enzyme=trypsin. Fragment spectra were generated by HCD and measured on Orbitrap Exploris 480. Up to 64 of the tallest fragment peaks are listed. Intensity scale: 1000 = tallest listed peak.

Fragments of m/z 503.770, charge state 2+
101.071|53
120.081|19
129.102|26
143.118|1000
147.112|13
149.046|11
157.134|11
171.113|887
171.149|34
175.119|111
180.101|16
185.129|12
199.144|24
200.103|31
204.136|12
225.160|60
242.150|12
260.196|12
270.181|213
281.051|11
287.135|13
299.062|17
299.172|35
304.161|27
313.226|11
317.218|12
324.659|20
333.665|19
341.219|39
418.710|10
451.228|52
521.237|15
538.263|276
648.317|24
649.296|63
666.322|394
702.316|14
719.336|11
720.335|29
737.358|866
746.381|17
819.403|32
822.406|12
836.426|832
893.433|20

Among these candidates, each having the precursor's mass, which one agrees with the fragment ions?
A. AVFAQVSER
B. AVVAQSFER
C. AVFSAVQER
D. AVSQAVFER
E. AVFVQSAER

Candidate B: AVVAQSFER. The counts of b and y ions that match are 5 for A, 11 for B, 5 for C, 6 for D and 5 for E.

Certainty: 99%
Marked peaks: 101.071 = imm Q; 120.081 = imm F; 143.118 = a2; 171.113 = b2; 171.149 = VV-28 internal; 175.119 = y1; 199.144 = VV internal; 200.103 = AQ internal; 270.181 = b3; 287.135 = y2-17; 299.172 = VAQ internal; 304.161 = y2; 313.226 = a4; 324.659 = y5-18^2; 333.665 = y5^2; 341.219 = b4; 451.228 = y3; 521.237 = y4-17; 538.263 = y4; 649.296 = y5-17; 666.322 = y5; 720.335 = y6-17; 737.358 = y6; 819.403 = y7-17; 836.426 = y7